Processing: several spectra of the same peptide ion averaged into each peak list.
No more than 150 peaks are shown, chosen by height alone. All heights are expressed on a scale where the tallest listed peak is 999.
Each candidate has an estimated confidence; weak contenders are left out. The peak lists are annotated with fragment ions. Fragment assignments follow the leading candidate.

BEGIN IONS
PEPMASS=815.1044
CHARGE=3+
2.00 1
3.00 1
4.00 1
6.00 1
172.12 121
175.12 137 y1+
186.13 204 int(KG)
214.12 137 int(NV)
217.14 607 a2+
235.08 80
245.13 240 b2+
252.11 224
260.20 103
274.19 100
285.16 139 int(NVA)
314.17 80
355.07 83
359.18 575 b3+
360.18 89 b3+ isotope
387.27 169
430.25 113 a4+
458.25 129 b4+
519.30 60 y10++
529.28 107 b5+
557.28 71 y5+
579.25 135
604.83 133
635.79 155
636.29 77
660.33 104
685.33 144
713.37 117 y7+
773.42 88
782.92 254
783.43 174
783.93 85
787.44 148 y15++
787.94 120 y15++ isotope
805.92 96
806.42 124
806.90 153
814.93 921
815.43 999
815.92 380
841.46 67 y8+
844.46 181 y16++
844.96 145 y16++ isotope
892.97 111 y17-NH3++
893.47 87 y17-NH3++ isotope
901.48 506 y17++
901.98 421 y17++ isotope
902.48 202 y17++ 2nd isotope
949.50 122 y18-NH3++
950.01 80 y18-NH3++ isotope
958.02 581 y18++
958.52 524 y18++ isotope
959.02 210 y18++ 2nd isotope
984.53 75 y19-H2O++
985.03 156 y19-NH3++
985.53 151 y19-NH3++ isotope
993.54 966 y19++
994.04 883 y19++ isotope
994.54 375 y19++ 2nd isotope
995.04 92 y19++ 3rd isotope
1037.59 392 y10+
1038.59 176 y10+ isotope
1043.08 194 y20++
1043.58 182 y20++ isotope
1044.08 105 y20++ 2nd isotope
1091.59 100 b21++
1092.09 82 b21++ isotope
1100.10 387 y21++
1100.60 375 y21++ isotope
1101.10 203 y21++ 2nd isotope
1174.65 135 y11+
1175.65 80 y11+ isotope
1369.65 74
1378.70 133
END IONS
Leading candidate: MINVALNNGTLQHPVKGVHTGSR (99%)
Matched intensity: 69%; Bonds covered: 14 of 22; From protein: Small ribosomal subunit protein uS5 (rpsE, P0A7W1); Protein positions: 71-93; Protein's organism: Escherichia coli; Order taken from the database: M1-I2, G9-Q12, P14-V15, G17-V18, H19-G21

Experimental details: Sample organism: Escherichia coli. These are HCD spectra.